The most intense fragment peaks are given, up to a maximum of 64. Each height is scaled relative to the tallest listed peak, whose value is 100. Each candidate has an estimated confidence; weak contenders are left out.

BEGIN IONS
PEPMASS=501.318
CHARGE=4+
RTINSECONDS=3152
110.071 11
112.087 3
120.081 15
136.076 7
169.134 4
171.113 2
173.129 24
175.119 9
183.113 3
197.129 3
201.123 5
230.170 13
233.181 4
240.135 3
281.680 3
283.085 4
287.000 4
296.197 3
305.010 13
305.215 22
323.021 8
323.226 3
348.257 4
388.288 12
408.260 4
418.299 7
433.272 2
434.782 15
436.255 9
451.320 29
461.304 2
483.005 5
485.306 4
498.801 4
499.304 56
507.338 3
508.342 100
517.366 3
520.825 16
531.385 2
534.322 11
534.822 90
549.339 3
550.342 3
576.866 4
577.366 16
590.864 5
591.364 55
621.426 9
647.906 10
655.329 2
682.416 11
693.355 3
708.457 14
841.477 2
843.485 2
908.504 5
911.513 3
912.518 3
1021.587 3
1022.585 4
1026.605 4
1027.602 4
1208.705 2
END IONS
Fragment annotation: 171.113 int. IG, 173.129 int. LS-CO, 183.113 int. LS-H2O, 201.123 int. LS, 305.215 intact tag, 408.260 a1+, 434.782 b2++, 436.255 b1+, 451.320 y1+, 499.304 b3++, 508.342 y2+, 534.822 b4++, 591.364 b5++, 621.426 y3+, 647.906 b6++, 682.416 b7-H2O++, 708.457 y4+
ID: [+304.2071]-MK[+304.2071]EALLSIGK[+304.2071] [99%]
Molecular formula: C72[13C]21H163N15[15N]6O23S
Share of listed intensity explained: 65%
Bond coverage: 9 of 9
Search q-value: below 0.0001
Species: Homo sapiens
Neutral mass: 2001.243 Da
Order taken from the database: none

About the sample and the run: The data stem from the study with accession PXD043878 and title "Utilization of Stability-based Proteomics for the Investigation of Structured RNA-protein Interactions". The biological source of the sample is Homo sapiens. The sample: strain: LNCaP; material: nuclear lysate. The digest was prepared with trypsin. Setup: Orbitrap Exploris 480, HCD.